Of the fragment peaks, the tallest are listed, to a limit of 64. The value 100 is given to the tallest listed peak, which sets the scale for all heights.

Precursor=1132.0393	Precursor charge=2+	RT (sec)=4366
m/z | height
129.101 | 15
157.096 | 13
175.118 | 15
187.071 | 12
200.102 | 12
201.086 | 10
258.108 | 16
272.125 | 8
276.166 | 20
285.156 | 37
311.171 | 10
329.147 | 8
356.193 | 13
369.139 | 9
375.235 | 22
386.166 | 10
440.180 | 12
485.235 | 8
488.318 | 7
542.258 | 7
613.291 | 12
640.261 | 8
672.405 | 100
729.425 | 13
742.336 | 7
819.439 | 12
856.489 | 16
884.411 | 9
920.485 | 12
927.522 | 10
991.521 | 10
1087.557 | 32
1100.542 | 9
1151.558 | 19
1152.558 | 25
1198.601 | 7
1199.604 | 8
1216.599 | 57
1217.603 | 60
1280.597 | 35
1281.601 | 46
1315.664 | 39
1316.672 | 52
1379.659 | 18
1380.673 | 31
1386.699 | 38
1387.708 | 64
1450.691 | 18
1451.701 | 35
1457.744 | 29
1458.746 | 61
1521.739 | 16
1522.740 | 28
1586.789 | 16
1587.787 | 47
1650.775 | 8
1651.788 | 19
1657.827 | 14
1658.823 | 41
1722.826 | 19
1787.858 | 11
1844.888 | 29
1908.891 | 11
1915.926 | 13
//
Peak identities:
- 175.118: y1 +R
- 276.166: y2 +T
- 375.235: y3 +V
- 488.318: y4 +I
- 672.405: y6 +PS
- 819.439: y7 +M[+15.9949]
- 920.485: y8 +T
- 991.521: y9 +A
- 1151.558: y10 +C[+57.0215]
- 1280.597: y11 +E
- 1379.659: y12 +V
- 1450.691: y13 +A
- 1521.739: y14 +A
- 1650.775: y15 +E
- 157.096: b2 +GV
- 285.156: b3 +Q
- 356.193: b4 +A
- 542.258: b6 +GE
- 613.291: b7 +A
- 742.336: b8 +E
- 884.411: b10 +AA
- 856.489: y8-CH4SO
- 927.522: y9-CH4SO
- 1087.557: y10-CH4SO
- 1216.599: y11-CH4SO
- 1315.664: y12-CH4SO
- 1386.699: y13-CH4SO
- 1457.744: y14-CH4SO
- 1586.789: y15-CH4SO
- 1657.827: y16-CH4SO
- 129.101: a2
- 258.108: internal AGE
- 272.125: internal AEA
- 329.147: internal AGEA
- 386.166: internal QAGE
- 1152.558: y10 isotope
- 1217.603: y11-CH4SO isotope
- 1281.601: y11 isotope
- 1316.672: y12-CH4SO isotope
- 1522.740: y14 isotope
Call: GVQAGEAEAAVEC[+57.0215]ATM[+15.9949]PSIVTR
Confidence in the match: near certain, 99%
Mods: carbamidomethylation on C13 and oxidation on M16 | Molecular formula: C92H155N27O35S2 | Error: +0.9 ppm | Matched intensity: 65% | Backbone bonds with an ion: 18 of 21 | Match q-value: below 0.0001 | From protein: Uncharacterized protein (TGME49_217680, S8EUV4) | Protein positions: 1674-1695 | Species: Toxoplasma gondii | Measured neutral mass: 2262.064 Da | Order not shown by the fragments: G1-V2, G5-E6, P17-S18

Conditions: In terms of species, the sample is from Toxoplasma gondii ME49. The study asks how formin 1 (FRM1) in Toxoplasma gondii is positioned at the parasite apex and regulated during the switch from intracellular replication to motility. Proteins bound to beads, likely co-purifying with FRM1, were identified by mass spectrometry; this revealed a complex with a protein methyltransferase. Conditions of this sample: strain: ME49; extract: in-gel tryptic digest. For digestion, trypsin was used. Analysis was carried out on Orbitrap Eclipse.